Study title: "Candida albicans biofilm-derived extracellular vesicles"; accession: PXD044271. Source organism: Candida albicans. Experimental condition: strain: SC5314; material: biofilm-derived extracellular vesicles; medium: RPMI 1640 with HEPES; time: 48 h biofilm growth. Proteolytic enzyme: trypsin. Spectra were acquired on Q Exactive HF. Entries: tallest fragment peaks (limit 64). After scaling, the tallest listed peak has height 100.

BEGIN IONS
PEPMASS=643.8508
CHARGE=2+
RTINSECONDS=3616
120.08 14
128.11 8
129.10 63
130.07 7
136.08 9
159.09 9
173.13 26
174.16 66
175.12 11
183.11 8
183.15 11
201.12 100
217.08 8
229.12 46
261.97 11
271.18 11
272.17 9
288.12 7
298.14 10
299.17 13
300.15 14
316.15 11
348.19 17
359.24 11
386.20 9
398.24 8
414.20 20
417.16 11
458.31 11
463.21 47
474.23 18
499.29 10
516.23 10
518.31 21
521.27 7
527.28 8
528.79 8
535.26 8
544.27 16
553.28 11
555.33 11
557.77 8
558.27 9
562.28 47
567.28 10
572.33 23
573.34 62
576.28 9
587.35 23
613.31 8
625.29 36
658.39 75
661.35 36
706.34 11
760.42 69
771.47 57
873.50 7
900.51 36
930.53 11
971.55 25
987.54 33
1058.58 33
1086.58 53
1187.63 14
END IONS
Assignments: 201.12 -> a2; 760.42 -> y8; 129.10 -> y1-H2O; 463.21 -> y5; 562.28 -> y6; 229.12 -> b2; 661.35 -> y7; 987.54 -> y11; 1058.58 -> y12; 414.20 -> b5; 348.19 -> y4; 544.27 -> y6-H2O; 300.15 -> b3; 299.17 -> int IAGG; 930.53 -> y10; 499.29 -> a6; 386.20 -> a5; 527.28 -> b6; 873.50 -> y9
Top hit: DIAGGIVVVN[Deamidated]GSGK (high)
Elemental formula: C55H95N15O20; Calculated mass: 1285.6878 Da; Precursor error: -0.6 ppm; Share of listed intensity explained: 42%; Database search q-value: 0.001; Protein match: V-type proton ATPase subunit E (VMA4, O94072); Species: Candida albicans; Measured neutral mass: 1285.687 Da; Stretches of unproven order: D1-I2, G11-K14